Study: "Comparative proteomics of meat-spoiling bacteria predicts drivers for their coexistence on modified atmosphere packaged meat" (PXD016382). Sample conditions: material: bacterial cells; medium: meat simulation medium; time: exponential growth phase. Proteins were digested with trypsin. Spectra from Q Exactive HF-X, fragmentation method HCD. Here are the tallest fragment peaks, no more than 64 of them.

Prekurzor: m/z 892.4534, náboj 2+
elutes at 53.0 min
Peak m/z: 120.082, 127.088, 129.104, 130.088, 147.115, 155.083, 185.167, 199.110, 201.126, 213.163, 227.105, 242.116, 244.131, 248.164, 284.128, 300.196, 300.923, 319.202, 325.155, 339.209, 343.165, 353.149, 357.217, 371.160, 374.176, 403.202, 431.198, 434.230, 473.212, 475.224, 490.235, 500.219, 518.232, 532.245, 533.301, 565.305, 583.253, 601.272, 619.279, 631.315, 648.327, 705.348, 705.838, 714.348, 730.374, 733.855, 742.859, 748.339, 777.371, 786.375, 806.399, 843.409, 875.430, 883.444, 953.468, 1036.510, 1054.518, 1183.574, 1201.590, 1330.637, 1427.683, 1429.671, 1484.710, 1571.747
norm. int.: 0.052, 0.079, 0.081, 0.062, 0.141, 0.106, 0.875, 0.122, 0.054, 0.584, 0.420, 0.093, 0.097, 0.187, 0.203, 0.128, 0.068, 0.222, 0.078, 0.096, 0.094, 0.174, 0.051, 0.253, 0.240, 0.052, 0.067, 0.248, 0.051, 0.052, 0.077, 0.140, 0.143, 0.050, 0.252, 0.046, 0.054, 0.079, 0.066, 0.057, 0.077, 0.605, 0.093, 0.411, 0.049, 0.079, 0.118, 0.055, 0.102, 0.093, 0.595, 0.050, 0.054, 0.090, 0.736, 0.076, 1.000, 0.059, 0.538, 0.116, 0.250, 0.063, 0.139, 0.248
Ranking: {"VLSGPEFTFTGDVDATK": "99%"}
Modified residues: none | Theoretical neutral mass: 1782.8676 Da | Mass error: +13.8 ppm | Bond coverage: 15 of 16 | Precursor neutral mass: 1782.892 Da | Stretches of unproven order: V1-L2
Peaks accounted for:
- 120.082: F immonium
- 127.088: int(GP-CO)
- 129.104: y1-H2O
- 130.088: y1-NH3
- 147.115: y1
- 155.083: int(GP)
- 185.167: a2
- 199.110: int(PE-CO)
- 201.126: int(LS)
- 213.163: b2
- 227.105: int(PE)
- 242.116: int(SGP)
- 248.164: y2
- 284.128: int(GPE)
- 300.196: b3
- 319.202: y3
- 339.209: b4-H2O
- 357.217: b4
- 371.160: int(SGPE)
- 374.176: int(PEF)
- 431.198: int(GPEF)
- 434.230: y4
- 475.224: int(PEFT)
- 533.301: y5
- 565.305: b6-H2O
- 648.327: y6
- 705.348: y7
- 705.838: y13-NH3++
- 714.348: y13++
- 733.855: y14-H2O++
- 742.859: y14++
- 777.371: y15-H2O++
- 786.375: y15++
- 806.399: y8
- 883.444: p-H2O++
- 953.468: y9
- 1036.510: y10-H2O
- 1054.518: y10
- 1183.574: y11-H2O
- 1201.590: y11
- 1330.637: y12
- 1427.683: y13
- 1484.710: y14
- 1571.747: y15